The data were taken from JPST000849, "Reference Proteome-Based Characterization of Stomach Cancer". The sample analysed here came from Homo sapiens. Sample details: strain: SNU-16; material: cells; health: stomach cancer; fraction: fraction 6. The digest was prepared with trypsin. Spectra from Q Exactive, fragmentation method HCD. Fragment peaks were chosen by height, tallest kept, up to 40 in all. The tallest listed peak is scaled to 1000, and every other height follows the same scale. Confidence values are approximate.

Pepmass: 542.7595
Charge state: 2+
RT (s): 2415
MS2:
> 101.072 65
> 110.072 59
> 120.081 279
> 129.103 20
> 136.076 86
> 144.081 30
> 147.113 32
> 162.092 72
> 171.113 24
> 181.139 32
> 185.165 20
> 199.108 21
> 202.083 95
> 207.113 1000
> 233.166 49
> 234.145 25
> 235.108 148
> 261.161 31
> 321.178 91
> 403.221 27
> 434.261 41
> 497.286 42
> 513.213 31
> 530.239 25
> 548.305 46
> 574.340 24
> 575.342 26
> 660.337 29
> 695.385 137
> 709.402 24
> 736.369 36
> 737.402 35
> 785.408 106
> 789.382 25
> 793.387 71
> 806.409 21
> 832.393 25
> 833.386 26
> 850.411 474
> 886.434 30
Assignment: SFGGGMNLSSK (0.99)
Backbone bonds with an ion: 8 of 10 | Species: Homo sapiens | Neutral mass: 1083.504 Da | Stretches of unproven order: S1-F2, G5-M6
Peak identities:
* 120.081 = immonium F
* 129.103 = y_1-H2O
* 147.113 = y_1
* 207.113 = a_2
* 234.145 = y_2
* 235.108 = b_2
* 321.178 = y_3
* 434.261 = y_4
* 548.305 = y_5
* 736.369 = y_7
* 793.387 = y_8
* 832.393 = y_9-H2O
* 833.386 = y_9-NH3
* 850.411 = y_9